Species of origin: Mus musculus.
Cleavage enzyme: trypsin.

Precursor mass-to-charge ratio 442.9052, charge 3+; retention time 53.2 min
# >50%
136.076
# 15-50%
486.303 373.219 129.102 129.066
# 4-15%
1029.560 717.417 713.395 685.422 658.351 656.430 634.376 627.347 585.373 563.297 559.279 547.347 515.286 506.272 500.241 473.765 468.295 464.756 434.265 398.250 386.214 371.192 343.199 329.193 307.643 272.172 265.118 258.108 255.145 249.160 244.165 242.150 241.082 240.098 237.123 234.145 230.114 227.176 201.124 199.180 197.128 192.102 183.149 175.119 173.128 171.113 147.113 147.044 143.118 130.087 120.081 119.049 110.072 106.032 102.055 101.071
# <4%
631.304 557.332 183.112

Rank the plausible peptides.
LQEENQVITPR
Reliability: confident

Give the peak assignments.
175.12 y1 | 272.17 y2 | 373.22 y3 | 486.30 y4 | 585.37 y5 | 242.15 b2 | 371.19 b3 | 255.15 y2-NH3 | 468.30 y4-H2O | 343.20 a3 | 101.07 immonium Q | 102.06 immonium E